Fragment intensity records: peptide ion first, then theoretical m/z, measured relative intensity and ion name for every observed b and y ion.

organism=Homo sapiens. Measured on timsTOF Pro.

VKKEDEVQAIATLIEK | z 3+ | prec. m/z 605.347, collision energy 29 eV
389.239 657 y3
414.727 777 b7^2
478.756 814 b8^2
485.308 527 b4
493.798 740 y9^2
502.324 305 y4
514.275 999 b9^2
570.817 518 b10^2
600.335 324 b5
603.371 759 y5
606.335 601 b11^2
656.859 703 b12^2
674.408 620 y6
729.378 518 b6
787.492 990 y7
793.935 490 y14^2
828.446 92 b7
858.529 777 y8
986.588 527 y9
1027.542 240 b9

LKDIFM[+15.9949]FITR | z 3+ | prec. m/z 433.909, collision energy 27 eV
276.167 280 y2
357.213 391 b3
389.251 581 y3
415.715 317 y6^2
470.297 322 b4
536.319 962 y4
593.818 999 y9^2
617.366 455 b5
683.354 206 y5
764.401 296 b6
830.423 428 y6
943.507 164 y7
1058.534 238 y8

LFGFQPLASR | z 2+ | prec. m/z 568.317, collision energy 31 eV
261.160 383 b2
262.151 444 y2
318.181 288 b3
333.188 232 y3
446.272 353 y4
543.325 999 y5
593.308 333 b5
671.383 762 y6
818.452 50 y7
875.473 479 y8
1022.542 192 y9

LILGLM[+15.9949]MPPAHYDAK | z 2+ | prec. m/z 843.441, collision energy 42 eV
397.281 767 b4
496.240 145 y4
633.299 492 y5
657.400 188 b6
898.442 999 y8
1176.518 680 y10
1346.623 782 y12

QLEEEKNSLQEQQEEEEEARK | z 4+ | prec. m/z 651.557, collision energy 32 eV
242.150 156 b2
371.193 449 b3
374.251 197 y3
381.193 591 y6^2
503.294 204 y4
536.269 775 b9^2
574.265 387 y9^2
629.278 251 b5
632.336 598 y5
638.294 408 y10^2
664.820 333 b11^2
702.815 462 y11^2
728.849 190 b12^2
761.379 605 y6
766.845 530 y12^2
866.903 156 y14^2
890.421 999 y7
923.924 136 y15^2
958.448 95 b8
986.443 211 b16^2
1019.464 150 y8
1052.493 204 y17^2
1147.523 347 y9
1275.581 340 y10

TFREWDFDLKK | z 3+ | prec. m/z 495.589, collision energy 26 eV
249.123 263 b2
252.163 823 y4^2
275.208 526 y2
325.697 506 y5^2
360.677 493 b5^2
383.211 472 y6^2
388.292 628 y3
405.224 324 b3
418.190 999 b6^2
503.319 614 y4
534.267 324 b4
540.772 554 y8^2
549.238 425 b8^2
618.822 648 y9^2
650.387 371 y5
692.356 452 y10^2
720.346 277 b5
765.414 479 y6
835.373 439 b6
982.442 74 b7
1097.469 331 b8
1210.553 209 b9

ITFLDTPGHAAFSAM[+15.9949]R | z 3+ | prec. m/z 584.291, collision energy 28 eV
215.139 225 b2
349.668 394 y6^2
362.207 323 b3
393.191 277 y3
475.292 246 b4
480.223 348 y4
482.227 302 y9^2
530.753 999 y10^2
581.277 559 y11^2
627.292 159 y5
638.791 553 y12^2
695.333 328 y13^2
698.329 241 y6
768.867 625 y14^2
769.366 625 y7
788.419 471 b7
819.391 287 y15^2
906.425 261 y8
963.447 195 y9
1060.499 307 y10
1276.574 200 y12